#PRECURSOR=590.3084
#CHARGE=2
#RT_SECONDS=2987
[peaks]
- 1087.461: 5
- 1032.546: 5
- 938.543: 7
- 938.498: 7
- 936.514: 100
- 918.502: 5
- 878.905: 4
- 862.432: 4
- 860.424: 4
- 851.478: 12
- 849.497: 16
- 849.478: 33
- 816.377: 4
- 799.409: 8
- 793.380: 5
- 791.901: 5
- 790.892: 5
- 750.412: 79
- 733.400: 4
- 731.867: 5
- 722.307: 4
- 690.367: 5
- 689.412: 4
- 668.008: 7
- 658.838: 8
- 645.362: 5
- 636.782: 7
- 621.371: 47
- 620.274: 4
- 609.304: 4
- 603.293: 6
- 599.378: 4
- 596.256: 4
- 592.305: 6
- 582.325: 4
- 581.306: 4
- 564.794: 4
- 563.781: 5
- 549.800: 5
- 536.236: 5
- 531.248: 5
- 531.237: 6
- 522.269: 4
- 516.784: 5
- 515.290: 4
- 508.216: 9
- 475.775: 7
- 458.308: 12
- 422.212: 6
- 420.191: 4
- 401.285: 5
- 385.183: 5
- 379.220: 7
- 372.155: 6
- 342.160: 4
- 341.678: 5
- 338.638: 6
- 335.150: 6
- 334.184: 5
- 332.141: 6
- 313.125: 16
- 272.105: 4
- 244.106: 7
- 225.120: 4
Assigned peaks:
244.106,b2
313.125,b3-18
401.285,y3
458.308,y4
581.306,precursor-18^2+
621.371,y5
722.307,b6
750.412,y6
849.478,y7
918.502,y8-18
936.514,y8
Top candidate: GWSVEYGLLR (0.99)
Mods: none
Formula: C55H82N14O15
Share of listed intensity explained: 51%
Bonds covered: 6 of 9
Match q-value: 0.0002
Source protein: Ribulose bisphosphate carboxylase large chain (NEF87_003640, A0ABY6HV16)
Protein positions: 79-88
Species: Candidatus Lokiarchaeum
Measured neutral mass: 1178.602 Da

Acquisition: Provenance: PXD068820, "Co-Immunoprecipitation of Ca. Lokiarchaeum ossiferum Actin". This one is from Candidatus Lokiarchaeum ossiferum. Experimental condition: material: formaldehyde-crosslinked cell lysate; treatment: IgG beads (control); extract: immunoprecipitation, on-bead digest. Proteins were proteolysed with trypsin. The experiment used timsTOF HT as its mass spectrometer.